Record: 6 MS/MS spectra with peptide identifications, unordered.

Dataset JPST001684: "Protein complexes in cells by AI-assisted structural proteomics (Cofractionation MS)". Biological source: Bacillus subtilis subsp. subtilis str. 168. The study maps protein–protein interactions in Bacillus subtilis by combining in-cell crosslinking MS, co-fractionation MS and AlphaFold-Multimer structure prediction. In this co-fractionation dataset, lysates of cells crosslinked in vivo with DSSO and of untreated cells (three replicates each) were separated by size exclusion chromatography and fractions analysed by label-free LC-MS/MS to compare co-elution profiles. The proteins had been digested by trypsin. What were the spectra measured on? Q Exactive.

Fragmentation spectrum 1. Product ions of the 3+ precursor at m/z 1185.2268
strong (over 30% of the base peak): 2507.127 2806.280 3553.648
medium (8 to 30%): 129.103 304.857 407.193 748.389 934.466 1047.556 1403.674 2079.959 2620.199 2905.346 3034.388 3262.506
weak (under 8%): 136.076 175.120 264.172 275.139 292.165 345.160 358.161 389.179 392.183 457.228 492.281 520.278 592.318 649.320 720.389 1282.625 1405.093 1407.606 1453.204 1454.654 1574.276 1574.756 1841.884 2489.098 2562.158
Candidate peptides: {"KYDIEVWIPSQDTYREISSC[+71.0371]SNFEAFQAR": "highly likely, 90%"}
Protein: Serine--tRNA ligase (serS, P37464); Protein positions: 334-362; Neutral mass: 3552.659 Da
Marked peaks:
y_21: 2507.127
y_23: 2806.280
y_22: 2620.199
y_25: 3034.388
y_27: 3262.506
b_8: 1047.556
y_24: 2905.346
y_23++: 1403.674
y_17: 2079.959
b_6: 748.389
b_7: 934.466
b_3: 407.193
y_24++: 1453.204
b_4: 520.278
b_5: 649.320
y_21-H2O: 2489.098
b_3-H2O: 389.179
y_1: 175.120
a_6: 720.389
a_4: 492.281
b_2: 292.165
internal-DIEV: 457.228
Imm-Y: 136.076
y_5: 592.318
internal-DIE: 358.161
a_2: 264.172
y_26++: 1574.276
internal-YDI: 392.183
b_2-NH3: 275.139

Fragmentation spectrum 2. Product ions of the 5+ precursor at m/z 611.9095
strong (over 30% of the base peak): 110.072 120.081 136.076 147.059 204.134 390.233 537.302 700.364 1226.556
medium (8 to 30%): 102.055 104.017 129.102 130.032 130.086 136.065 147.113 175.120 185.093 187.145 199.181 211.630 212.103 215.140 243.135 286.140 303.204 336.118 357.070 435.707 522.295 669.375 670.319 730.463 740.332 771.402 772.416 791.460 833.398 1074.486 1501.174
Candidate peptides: {"HTVHHEQIEDLLTTTLIEC[+71.0371]AYFSVGK": "highly likely, 90%"}
Protein: Mannose-6-phosphate isomerase ManA (manA, O31646); Protein positions: 226-251; Neutral mass: 3054.511 Da
Marked peaks:
Imm-Y: 136.076
b_10: 1226.556
y_2: 204.134
Imm-F: 120.081
y_5: 537.302
y_6: 700.364
y_4: 390.233
Imm-H: 110.072
b_11++: 670.319
Imm-E: 102.055
internal-LT-CO: 187.145
internal-LT: 215.140
y_1: 147.113
y_1-H2O: 129.102
y_3: 303.204
y_1-NH3: 130.086
y_9: 1074.486
y_7: 771.402
internal-IE: 243.135

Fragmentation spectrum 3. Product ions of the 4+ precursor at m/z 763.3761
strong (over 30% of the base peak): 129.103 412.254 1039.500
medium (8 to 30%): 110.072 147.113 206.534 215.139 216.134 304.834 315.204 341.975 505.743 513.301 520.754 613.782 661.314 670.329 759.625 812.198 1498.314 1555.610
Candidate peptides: {"IENMREQHTSIISQESKPADNETPPAK": "highly likely, 90%"}
Mods: none; Mass error: -0.7 ppm; Matched intensity: 81%; Backbone bonds with an ion: 7 of 26; Protein: Protein YloV (yloV, O34751); Protein positions: 309-335; Neutral mass: 3049.475 Da
Marked peaks:
y_1-H2O: 129.103
y_4: 412.254
y_10: 1039.500
Imm-H: 110.072
a_2: 215.139
internal-SK: 216.134
b_11-H2O++: 661.314
b_10++: 613.782
b_11++: 670.329
y_1: 147.113
y_5: 513.301
y_3: 315.204

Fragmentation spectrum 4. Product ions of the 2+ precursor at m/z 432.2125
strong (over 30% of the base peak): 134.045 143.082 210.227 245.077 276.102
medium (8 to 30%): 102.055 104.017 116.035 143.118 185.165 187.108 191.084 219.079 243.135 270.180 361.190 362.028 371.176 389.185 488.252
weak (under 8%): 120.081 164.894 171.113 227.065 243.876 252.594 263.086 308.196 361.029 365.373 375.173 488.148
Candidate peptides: {"SMGIVIED": "almost certain, 99%"}
Mods: none; Mass error: -0.2 ppm; Matched intensity: 66%; Backbone bonds with an ion: 6 of 7; Protein: Large ribosomal subunit protein uL11 (rplK, Q06796); Protein positions: 134-141; Neutral mass: 862.410 Da
Marked peaks:
y_1: 134.045
y_2-H2O: 245.077
b_3: 276.102
Imm-E: 102.055
a_4: 361.190
a_2: 191.084
internal-GIV: 270.180
y_1-H2O: 116.035
b_4: 389.185
b_2: 219.079
internal-GI-CO: 143.118
b_5: 488.252
b_4-H2O: 371.176
internal-IE: 243.135
y_2: 263.086
internal-GI: 171.113

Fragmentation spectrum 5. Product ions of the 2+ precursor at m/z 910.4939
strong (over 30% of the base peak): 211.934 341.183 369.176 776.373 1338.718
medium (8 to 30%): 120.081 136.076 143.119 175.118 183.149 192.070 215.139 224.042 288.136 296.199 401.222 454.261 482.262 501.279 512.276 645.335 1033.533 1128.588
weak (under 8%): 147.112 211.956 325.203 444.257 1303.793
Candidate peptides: {"(pyro)-QSGIIPISELSSLHVEK": "highly likely, 90%"}
Mods: cyclisation to pyroglutamate on the N-terminus; Mass error: +0.3 ppm; Matched intensity: 46%; Backbone bonds with an ion: 5 of 16; Protein: Small ribosomal subunit protein bS1 homolog (ypfD, P38494); Protein positions: 40-56; Neutral mass: 1818.973 Da
Marked peaks:
y_12: 1338.718
a_4: 341.183
b_4: 369.176
y_10: 1128.588
y_4: 512.276
b_5: 482.262
y_1: 147.112

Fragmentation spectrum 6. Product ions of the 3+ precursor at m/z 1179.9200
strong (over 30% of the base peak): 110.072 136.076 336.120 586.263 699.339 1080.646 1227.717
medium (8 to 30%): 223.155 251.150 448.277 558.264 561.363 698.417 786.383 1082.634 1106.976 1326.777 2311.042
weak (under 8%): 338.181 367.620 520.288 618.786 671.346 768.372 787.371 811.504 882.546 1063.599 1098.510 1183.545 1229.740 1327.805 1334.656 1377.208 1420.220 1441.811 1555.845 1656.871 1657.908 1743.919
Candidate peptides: {"GDYIHLSPNTHVNMSQSTNDVFPTAIHISTLK": "almost certain, 99%"}
Mods: none; Mass error: +0.7 ppm; Matched intensity: 90%; Backbone bonds with an ion: 18 of 31; Protein: Aspartate ammonia-lyase (ansB, P26899); Protein positions: 127-158; Neutral mass: 3536.738 Da
Marked peaks:
y_10: 1080.646
y_11: 1227.717
b_6: 699.339
Imm-H: 110.072
Imm-Y: 136.076
b_5: 586.263
b_3: 336.120
b_7: 786.383
y_6: 698.417
y_4: 448.277
internal-IH: 251.150
b_21: 2311.042
internal-IH-CO: 223.155
a_5: 558.264
y_5: 561.363
y_12: 1326.777
y_16: 1743.919
y_7: 811.504
y_13: 1441.811
b_10: 1098.510
y_14: 1555.845
internal-HLS: 338.181
internal-PTAIH: 520.288
b_12: 1334.656
y_15: 1656.871
y_26++: 1420.220
b_7-H2O: 768.372
y_8: 882.546
y_10-NH3: 1063.599